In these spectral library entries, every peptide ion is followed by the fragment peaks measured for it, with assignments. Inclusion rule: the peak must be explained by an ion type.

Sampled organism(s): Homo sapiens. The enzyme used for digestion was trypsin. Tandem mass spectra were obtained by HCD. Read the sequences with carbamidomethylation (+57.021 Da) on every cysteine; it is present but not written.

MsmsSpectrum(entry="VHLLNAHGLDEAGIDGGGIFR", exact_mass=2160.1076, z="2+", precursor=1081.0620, mass_to_charge=[110.072, 175.119, 209.141, 237.135, 251.150, 350.219, 435.307, 463.304, 549.315, 560.321, 577.346, 606.336, 620.391, 648.383, 721.364, 757.375, 757.447, 785.441, 834.446, 842.464, 891.470, 906.457, 955.546, 962.506, 962.996, 1031.530, 1070.576, 1072.058, 1072.554, 1074.532, 1091.550, 1199.620, 1206.577, 1319.659, 1376.681, 1513.740, 1555.786, 1584.782, 1698.815, 1811.908, 1924.986], rel_int=[14, 17, 3, 56, 4, 95, 4, 15, 9, 4, 17, 100, 8, 46, 13, 7, 19, 30, 4, 10, 13, 17, 12, 19, 39, 21, 26, 23, 54, 4, 32, 11, 21, 13, 69, 44, 19, 17, 26, 13, 5], annotation=["immonium H", "y1", "a2", "b2", "int. HL", "b3", "a4", "b4", "y5", "b5-NH3", "b5", "y6", "a6", "b6", "y7", "y15²⁺", "a7", "b7", "y8", "b8", "y9", "y18²⁺", "b9", "y10", "y19²⁺", "y20²⁺", "b10", "parent-H2O²⁺", "parent-NH3²⁺", "y11-NH3", "y11", "b11", "y12", "y13", "y14", "y15", "b15", "y16", "y17", "y18", "y19"])
Conf.: 99%

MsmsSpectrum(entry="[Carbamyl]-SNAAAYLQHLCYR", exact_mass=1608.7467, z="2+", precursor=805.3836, mass_to_charge=[101.071, 110.072, 136.076, 158.092, 175.119, 186.088, 227.078, 245.088, 251.150, 288.131, 299.099, 316.126, 338.183, 370.136, 387.162, 441.172, 458.200, 498.214, 576.782, 611.297, 621.262, 647.823, 683.344, 748.356, 796.872, 859.392, 876.416, 989.499, 999.466, 1152.563, 1223.601, 1294.638, 1365.673], rel_int=[6, 44, 16, 6, 25, 5, 38, 39, 8, 12, 6, 100, 9, 11, 75, 10, 57, 27, 9, 27, 16, 10, 8, 55, 8, 8, 52, 51, 6, 53, 50, 28, 6], annotation=["immonium Q", "immonium H", "immonium Y", "y1-NH3", "y1", "int. NA", "b2-H2O", "b2", "int. HL", "a3", "b3-NH3", "b3", "y2", "b4-NH3", "b4", "b5-NH3", "b5", "y3", "y8²⁺", "y4", "b6", "y10²⁺", "y11²⁺", "y5", "parent-NH3²⁺", "y6-NH3", "y6", "y7", "b9", "y8", "y9", "y10", "y11"])
Conf.: 99%

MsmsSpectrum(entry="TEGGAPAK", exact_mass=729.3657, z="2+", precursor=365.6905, mass_to_charge=[129.102, 130.086, 141.102, 147.113, 159.077, 169.061, 169.097, 186.087, 187.071, 200.139, 201.124, 203.103, 213.087, 218.150, 226.118, 231.098, 240.134, 270.108, 283.140, 297.192, 315.130, 315.203, 386.240, 398.167, 443.260, 500.282, 611.314, 629.325], rel_int=[47, 39, 5, 99, 3, 2, 11, 2, 2, 11, 2, 81, 4, 72, 3, 16, 2, 1, 8, 9, 2, 100, 9, 2, 7, 81, 9, 13], annotation=["y1-H2O", "y1-NH3", "int. AP-CO", "y1", "int. EG-CO", "int. EG-H2O", "int. AP", "int. GGA", "int. EG", "y2-H2O", "y2-NH3", "a2", "b2-H2O", "y2", "int. GAP", "b2", "int. APA", "b3-H2O", "int. GGAP", "y3-H2O", "int. EGGA", "y3", "y4", "b5-H2O", "y5", "y6", "y7-H2O", "y7"])
Conf.: 99%

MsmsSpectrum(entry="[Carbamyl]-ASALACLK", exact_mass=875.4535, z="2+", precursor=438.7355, mass_to_charge=[115.051, 129.103, 130.087, 131.082, 133.043, 141.066, 147.113, 157.134, 159.076, 184.072, 185.129, 202.082, 232.075, 254.150, 255.109, 260.197, 272.162, 273.119, 302.678, 343.197, 345.160, 420.228, 491.265, 604.349, 675.385, 762.418], rel_int=[53, 62, 28, 23, 10, 14, 42, 16, 21, 48, 10, 21, 15, 17, 44, 24, 8, 27, 8, 9, 23, 37, 100, 81, 47, 52], annotation=["b1", "y1-H2O", "y1-NH3", "int. SA-CO", "immonium C(cam)", "int. SA-H2O", "y1", "int. AL-CO", "int. SA", "b2-H2O", "int. AL", "b2", "int. AC", "int. SAL-H2O", "b3-H2O", "y2", "int. SAL", "b3", "y5²⁺", "int. SALA", "int. LAC", "y3", "y4", "y5", "y6", "y7"])
Conf.: 99%